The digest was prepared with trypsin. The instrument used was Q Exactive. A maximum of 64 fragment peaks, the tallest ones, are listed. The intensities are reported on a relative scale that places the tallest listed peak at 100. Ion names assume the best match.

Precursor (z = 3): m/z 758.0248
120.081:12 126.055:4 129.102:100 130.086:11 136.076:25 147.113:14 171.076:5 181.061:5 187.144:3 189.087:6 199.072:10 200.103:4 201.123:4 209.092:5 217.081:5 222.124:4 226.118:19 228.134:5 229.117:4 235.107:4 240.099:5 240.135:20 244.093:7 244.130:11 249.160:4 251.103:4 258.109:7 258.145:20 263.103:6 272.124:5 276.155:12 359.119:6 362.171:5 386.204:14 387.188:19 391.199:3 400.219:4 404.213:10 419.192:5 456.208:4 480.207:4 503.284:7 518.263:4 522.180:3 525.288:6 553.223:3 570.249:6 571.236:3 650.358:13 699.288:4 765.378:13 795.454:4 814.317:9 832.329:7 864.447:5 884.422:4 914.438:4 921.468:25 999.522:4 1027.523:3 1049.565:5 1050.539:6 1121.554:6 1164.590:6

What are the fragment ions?
y1 +K 147.113
y2 +E 276.155
y3 +Q 404.213
y4 +V 503.284
y5 +F 650.358
y6 +D 765.378
y7 +V 864.447
y8 +G 921.468
y9 +K 1049.565
y9^2+ 525.288
y10 +D 1164.590
b2 +ES 217.081
b7 832.329
y1-H2O 129.102
y1-NH3 130.086
y2-H2O 258.145
y3-H2O 386.204
y3-NH3 387.188
b2-H2O 199.072
b4-H2O 456.208
b5-H2O 570.249
b5-NH3 571.236
b6-H2O 699.288
b7-H2O 814.317
a2 189.087
int. LD-CO 201.123
int. VQ 228.134
int. LD 229.117
int. DF-CO 235.107
int. QE-H2O 240.099
int. NE 244.093
int. DK 244.130
int. QE 258.109
int. DF 263.103
int. GVD 272.124
int. NED 359.119
int. VDF 362.171
int. DKGV 400.219
int. GVDF 419.192
int. NEDY 522.180
immonium F 120.081
immonium Y 136.076

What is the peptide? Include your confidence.
ESEKNEDYLDKGVDFVQEK
Confidence in the match: confident, 99%

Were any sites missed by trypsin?
Count: 2. Location: after K4 and K11.